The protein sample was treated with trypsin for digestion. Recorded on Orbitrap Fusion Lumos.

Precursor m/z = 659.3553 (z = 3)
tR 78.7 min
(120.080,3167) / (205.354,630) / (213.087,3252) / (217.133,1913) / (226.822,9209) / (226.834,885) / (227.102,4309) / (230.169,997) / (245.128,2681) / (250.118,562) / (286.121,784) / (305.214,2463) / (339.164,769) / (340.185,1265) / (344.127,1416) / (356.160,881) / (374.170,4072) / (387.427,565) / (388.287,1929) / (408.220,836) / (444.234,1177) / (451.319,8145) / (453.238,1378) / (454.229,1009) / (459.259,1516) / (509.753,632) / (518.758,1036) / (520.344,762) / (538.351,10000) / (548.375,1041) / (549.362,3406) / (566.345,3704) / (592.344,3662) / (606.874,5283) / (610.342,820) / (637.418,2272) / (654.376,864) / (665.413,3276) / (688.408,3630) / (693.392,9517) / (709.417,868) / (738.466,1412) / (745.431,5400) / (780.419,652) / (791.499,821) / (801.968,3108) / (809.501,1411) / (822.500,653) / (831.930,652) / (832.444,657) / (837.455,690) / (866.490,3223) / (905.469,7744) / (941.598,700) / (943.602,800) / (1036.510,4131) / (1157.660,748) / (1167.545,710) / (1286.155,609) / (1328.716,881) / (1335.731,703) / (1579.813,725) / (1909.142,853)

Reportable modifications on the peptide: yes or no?
Yes, this peptide carries a TMTpro tag on the N-terminus and a TMTpro tag on K13.

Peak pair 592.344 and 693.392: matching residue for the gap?
Measured gap 101.048 versus residue mass 101.048: a match to threonine (T).

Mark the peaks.
451.319,y1 +K[+304.2071]
538.351,y2 +S
637.418,y3 +V
738.466,y4 +T
809.501,y5 +A
408.220,b1 +[+304.2071]-C
592.344,b3 +IA
693.392,b4 +T
905.469,b6 +PD
1036.510,b7 +M
1167.545,b8 +M
520.344,y2-18
791.499,y5-18
344.127,int PDM
305.214,cleaved tag

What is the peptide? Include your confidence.
1. [+304.2071]-CIATPDMMATVSK[+304.2071] (99%)